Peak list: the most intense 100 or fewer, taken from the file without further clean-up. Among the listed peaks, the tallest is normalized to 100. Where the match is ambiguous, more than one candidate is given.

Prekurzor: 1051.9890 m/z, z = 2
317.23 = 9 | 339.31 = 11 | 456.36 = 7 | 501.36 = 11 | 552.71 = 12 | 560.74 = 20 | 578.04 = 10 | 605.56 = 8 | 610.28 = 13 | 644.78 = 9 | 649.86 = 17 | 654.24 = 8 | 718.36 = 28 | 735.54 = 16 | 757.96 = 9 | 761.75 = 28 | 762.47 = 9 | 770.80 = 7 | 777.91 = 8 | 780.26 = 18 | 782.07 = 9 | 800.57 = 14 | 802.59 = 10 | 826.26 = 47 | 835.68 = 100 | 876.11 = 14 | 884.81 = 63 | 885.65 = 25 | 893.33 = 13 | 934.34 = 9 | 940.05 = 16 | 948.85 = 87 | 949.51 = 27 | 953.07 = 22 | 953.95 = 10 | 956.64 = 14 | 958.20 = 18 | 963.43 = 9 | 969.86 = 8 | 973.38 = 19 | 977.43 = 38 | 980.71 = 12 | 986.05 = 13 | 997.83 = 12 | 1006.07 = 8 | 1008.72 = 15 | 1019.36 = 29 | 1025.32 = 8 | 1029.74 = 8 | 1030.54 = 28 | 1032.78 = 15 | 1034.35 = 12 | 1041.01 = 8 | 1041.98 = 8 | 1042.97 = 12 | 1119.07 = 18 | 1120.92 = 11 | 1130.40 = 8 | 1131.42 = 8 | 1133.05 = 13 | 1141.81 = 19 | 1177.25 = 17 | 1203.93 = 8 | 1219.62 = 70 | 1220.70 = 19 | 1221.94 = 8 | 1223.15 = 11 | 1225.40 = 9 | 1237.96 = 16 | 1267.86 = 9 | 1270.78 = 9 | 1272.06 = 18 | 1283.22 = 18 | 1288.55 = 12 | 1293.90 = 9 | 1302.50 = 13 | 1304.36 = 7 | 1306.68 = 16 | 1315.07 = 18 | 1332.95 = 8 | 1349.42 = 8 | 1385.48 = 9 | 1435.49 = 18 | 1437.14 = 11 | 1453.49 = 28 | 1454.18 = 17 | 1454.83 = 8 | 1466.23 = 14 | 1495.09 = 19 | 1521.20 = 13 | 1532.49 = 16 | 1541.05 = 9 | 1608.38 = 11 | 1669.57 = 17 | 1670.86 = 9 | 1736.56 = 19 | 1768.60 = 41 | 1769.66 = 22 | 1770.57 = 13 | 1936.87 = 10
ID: (tmt)-HGFETGDFVSFSEVQGM (confidence 99%)
Chemical formula: C91[13C]4H136N21[15N]O30S
Calculated monoisotopic mass: 2101.9618 Da
Matched intensity: 42%
Backbone bonds with an ion: 12 of 16
Precursor neutral mass: 2101.963 Da
Cleavage: one end was not made by the enzyme
Stretches of unproven order: G2-F3, E4-T5, G6-D7, F8-V9
Fragment ions:
- 1130.40: y10
- 1302.50: y12
- 1532.49: y14
- 1736.56: y16
- 973.38: b7
- 1219.62: b9
- 1306.68: b10
- 1453.49: b11
- 770.80: b12++
- 1669.57: b13
- 835.68: b13++
- 1768.60: b14
- 884.81: b14++
- 948.85: b15++
- 977.43: b16++
- 780.26: y7-NH3
- 1385.48: y13-H2O
- 1288.55: b10-H2O
- 1435.49: b11-H2O
- 826.26: b13-H2O++
- 1936.87: b16-NH3
- 339.31: a1
- 1042.97: prec-H2O++
- 1220.70: b9 isotope
- 1769.66: b14 isotope

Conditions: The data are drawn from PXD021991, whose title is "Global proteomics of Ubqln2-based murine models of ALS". Species listed for the study: Homo sapiens and Mus musculus. The study asks how loss or mutation of the proteasome shuttle UBQLN2, linked to familial ALS/FTD, changes the proteome of mouse neural tissue. This dataset is one TMT10-plex of hippocampus from Ubqln2 knockout and wild-type littermate male mice. It was split into 12 high-pH reversed-phase fractions, each analysed by SPS-MS3. Urea lysis, reduction/alkylation, methanol-chloroform precipitation, LysC/trypsin digestion, TMT10-plex labelling, basic-pH reversed-phase fractionation (12 fractions), nanoLC C18 with SPS-MS3 on an Orbitrap Fusion. Sample conditions: material: hippocampus; tmt channels: Ubqln2 knockout and wild type littermates mixed; method: TMT10-plex SPS-MS3, Orbitrap Fusion; fraction: 2. Digestion enzyme: trypsin. Method used for fragmentation: CID. Low-resolution MS/MS; allow 0.5 m/z on fragment masses.